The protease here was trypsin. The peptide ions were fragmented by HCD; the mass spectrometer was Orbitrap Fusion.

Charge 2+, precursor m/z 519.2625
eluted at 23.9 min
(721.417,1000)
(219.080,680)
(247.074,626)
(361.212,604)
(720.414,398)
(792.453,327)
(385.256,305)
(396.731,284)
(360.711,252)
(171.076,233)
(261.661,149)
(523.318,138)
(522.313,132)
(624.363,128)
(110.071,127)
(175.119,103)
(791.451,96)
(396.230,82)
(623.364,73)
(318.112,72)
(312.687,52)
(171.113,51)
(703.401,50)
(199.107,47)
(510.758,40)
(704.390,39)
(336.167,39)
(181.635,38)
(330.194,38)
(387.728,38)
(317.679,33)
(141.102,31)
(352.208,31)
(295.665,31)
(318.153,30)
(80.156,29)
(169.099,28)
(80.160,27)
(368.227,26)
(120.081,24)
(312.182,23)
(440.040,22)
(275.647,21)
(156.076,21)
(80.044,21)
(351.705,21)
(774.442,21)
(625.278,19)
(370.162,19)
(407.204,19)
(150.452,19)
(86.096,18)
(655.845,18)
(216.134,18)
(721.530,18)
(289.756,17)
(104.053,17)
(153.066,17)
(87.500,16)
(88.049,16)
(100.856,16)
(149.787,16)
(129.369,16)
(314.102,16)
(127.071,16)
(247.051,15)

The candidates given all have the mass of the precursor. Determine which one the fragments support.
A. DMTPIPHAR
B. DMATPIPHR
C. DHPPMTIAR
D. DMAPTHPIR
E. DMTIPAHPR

(D)

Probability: 0.99
Fragment matches: 86.096 -> imm L/I | 104.053 -> imm M | 110.071 -> imm H | 141.102 -> internal-AP-CO | 169.099 -> internal-AP | 171.113 -> internal-PT-CO | 175.119 -> y1 | 199.107 -> internal-PT | 219.080 -> a2 | 247.074 -> b2 | 261.661 -> y4++ | 312.182 -> y5++ | 318.112 -> b3 | 336.167 -> internal-PTH | 351.705 -> y6-H2O++ | 360.711 -> y6++ | 368.227 -> y3-NH3 | 385.256 -> y3 | 396.230 -> y7++ | 407.204 -> internal-APTH | 522.313 -> y4 | 623.364 -> y5 | 720.414 -> y6 | 791.451 -> y7